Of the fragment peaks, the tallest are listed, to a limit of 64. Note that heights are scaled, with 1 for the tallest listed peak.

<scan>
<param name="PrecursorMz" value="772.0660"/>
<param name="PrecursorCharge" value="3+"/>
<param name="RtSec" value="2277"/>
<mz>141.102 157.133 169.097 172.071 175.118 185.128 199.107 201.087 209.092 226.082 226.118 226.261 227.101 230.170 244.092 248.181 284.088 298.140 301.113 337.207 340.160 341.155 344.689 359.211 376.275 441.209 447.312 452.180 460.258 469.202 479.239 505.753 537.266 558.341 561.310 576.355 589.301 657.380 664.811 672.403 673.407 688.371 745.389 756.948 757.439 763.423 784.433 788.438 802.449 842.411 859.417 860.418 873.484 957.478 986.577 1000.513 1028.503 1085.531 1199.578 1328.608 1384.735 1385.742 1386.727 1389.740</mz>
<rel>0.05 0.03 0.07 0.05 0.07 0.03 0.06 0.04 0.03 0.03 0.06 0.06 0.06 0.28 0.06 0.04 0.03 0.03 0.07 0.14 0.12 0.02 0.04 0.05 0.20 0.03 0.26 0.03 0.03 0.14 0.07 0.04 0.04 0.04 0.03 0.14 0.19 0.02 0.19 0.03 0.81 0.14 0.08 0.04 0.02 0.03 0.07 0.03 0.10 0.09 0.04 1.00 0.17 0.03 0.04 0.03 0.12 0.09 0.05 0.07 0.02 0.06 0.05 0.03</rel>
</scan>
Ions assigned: 376.28 [y1], 447.31 [y2], 576.36 [y3], 673.41 [y4], 337.21 [y4++], 802.45 [y5], 873.48 [y6], 986.58 [y7], 359.21 [b1], 460.26 [b2], 589.30 [b3], 688.37 [b4], 745.39 [b5], 860.42 [b6], 957.48 [b7], 1028.50 [b8], 1085.53 [b9], 1199.58 [b10], 1328.61 [b11], 558.34 [y3-H2O], 784.43 [y5-H2O], 842.41 [b6-H2O], 561.31 [a3], 1000.51 [a8], 141.10 [int. PA-CO], 157.13 [int. LA-CO], 169.10 [int. PA], 172.07 [int. GN], 185.13 [int. LA], 199.11 [int. EP-CO], 201.09 [int. AE], 209.09 [int. EP-H2O], 226.08 [int. NE-H2O], 226.12 [int. PAG], 227.10 [int. EP], 244.09 [int. NE], 298.14 [int. AEP], 301.11 [int. GNE], 340.16 [int. PAGN], 469.20 [int. PAGNE], 230.17 [intact tag]
Proposed sequence: (+229.16)-ETEVGDPAGNELAEPEAK(+229.16)
Posterior probability: 99%
Molecular formula: C93[13C]8H162N22[15N]2O37; Calculated mass: 2313.1742 Da; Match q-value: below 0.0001; Protein match: tRNA-dihydrouridine(47) synthase [NAD(P)(+)]-like (DUS3L, Q96G46); Position in protein: 56-73; Species: Homo sapiens; Residues the ladder does not order: none

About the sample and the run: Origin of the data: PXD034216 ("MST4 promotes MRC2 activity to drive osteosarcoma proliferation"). Sample from Homo sapiens. Conditions of this sample: strain: SaOS-2; material: osteosarcoma cells; tmt mix: MST4 overexpression and empty vector control, three replicates each. The sample was digested using trypsin. Fragmentation was carried out by HCD, with Orbitrap Fusion as the instrument.